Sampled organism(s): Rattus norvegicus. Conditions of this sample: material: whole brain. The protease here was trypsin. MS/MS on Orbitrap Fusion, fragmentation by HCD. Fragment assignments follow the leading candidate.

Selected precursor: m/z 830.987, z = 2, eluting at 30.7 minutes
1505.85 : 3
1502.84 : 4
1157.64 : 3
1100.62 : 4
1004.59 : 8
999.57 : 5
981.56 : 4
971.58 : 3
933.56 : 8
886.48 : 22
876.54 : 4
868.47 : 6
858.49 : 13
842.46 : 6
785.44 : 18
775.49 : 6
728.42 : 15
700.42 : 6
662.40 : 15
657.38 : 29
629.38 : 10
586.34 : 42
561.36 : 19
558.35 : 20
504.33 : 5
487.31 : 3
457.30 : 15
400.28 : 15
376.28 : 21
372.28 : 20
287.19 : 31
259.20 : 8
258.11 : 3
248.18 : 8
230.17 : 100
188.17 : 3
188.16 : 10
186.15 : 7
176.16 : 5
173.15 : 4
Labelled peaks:
m/z 230.17: tag ion
m/z 258.11: int(GEA)
m/z 259.20: a1
m/z 287.19: b1
m/z 372.28: a2
m/z 376.28: y1
m/z 400.28: b2
m/z 457.30: b3
m/z 487.31: y2-NH3
m/z 504.33: y2
m/z 558.35: a4
m/z 561.36: y3
m/z 586.34: b4
m/z 629.38: a5
m/z 657.38: b5
m/z 662.40: y4
m/z 700.42: a6
m/z 728.42: b6
m/z 775.49: y5
m/z 785.44: b7
m/z 858.49: a8
m/z 868.47: b8-H2O
m/z 876.54: y6
m/z 886.48: b8
m/z 933.56: y7
m/z 971.58: a9
m/z 981.56: b9-H2O
m/z 999.57: b9
m/z 1004.59: y8
m/z 1100.62: b10
m/z 1157.64: b11
Candidate: [TMT6plex]-GLGEAAGTITGQK[TMT6plex]
Estimated confidence: 0.99
Other possibilities: nothing close
PTMs: a TMT 6/10/11-plex tag on the N-terminus and a TMT 6/10/11-plex tag on K13 | Theoretical neutral mass: 1659.9561 Da | Matched intensity: 91% | Backbone bonds with an ion: 12 of 12 | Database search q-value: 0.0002 | Source protein: mRNA m(6)A methyltransferase (Mettl3, Q4V8G6) | Organism: Rattus norvegicus | Precursor neutral mass: 1659.959 Da